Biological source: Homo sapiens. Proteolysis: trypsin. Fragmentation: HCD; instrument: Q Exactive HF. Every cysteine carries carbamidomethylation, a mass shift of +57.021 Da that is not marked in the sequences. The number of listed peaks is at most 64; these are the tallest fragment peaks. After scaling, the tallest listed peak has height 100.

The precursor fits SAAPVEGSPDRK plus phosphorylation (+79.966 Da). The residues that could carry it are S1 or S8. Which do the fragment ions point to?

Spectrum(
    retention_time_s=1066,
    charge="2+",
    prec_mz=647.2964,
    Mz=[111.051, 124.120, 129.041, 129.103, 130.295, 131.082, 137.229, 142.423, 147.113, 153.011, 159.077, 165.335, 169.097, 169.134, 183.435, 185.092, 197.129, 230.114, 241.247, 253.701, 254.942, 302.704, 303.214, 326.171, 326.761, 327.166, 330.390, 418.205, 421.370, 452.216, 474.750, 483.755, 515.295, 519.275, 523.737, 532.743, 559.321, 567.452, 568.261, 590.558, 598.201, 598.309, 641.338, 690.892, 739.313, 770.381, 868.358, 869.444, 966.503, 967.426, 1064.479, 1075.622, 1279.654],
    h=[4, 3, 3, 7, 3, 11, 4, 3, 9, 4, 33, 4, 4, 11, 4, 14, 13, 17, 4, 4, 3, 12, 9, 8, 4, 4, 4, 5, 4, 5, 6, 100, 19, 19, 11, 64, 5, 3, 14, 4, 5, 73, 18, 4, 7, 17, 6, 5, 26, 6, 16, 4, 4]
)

The position is S8, as in SAAPVEGS[+79.9663]PDRK. Evidence: b2 at 159.077, b3 at 230.114 and y9^2+ at 532.743. Fits S8. Does not fit S1.

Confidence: 0.99
Peaks accounted for:
129.103 → y1-18
131.082 → a2
147.113 → y1
159.077 → b2
169.097 → internal AP
169.134 → internal PV-28
197.129 → internal PV
230.114 → b3
303.214 → y2
326.171 → internal PVE
327.166 → b4
483.755 → y9-98^2+
515.295 → y4
519.275 → y10-98^2+
523.737 → y9-18^2+
532.743 → y9^2+
568.261 → y10^2+
598.309 → precursor-98^2+
641.338 → y6-98
739.313 → y6
770.381 → y7-98
868.358 → y7
869.444 → y8-98
966.503 → y9-98
967.426 → y8
1064.479 → y9